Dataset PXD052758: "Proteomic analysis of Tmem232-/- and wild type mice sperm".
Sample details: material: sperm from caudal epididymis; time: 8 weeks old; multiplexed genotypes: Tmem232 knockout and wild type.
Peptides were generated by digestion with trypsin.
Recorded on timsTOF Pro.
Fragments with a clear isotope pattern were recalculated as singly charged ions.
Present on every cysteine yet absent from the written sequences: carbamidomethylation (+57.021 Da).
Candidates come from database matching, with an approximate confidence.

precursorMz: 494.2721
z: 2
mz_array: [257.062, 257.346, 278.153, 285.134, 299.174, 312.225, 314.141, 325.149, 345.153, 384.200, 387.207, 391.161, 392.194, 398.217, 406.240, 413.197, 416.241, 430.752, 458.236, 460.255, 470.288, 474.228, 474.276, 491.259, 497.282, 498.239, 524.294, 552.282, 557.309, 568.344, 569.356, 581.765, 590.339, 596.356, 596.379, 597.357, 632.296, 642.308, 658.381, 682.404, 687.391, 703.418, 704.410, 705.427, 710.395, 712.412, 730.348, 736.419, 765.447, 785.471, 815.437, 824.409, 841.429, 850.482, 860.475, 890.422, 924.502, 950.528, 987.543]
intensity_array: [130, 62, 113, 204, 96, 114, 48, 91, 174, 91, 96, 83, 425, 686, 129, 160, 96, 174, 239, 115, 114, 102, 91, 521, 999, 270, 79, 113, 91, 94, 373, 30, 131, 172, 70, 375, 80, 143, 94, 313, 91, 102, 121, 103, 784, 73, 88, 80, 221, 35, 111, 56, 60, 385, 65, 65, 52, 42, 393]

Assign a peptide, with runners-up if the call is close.
#1 HFLVVNMK (99%)

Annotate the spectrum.
- y2, 278.153
- b2, 285.134
- int(LVV), 312.225
- y3, 392.194
- b3, 398.217
- y4, 491.259
- b4, 497.282
- y5, 590.339
- b5, 596.356
- a6, 682.404
- y6, 703.418
- b6, 710.395
- b7-17, 824.409
- b7, 841.429
- y7, 850.482
- precursor, 987.543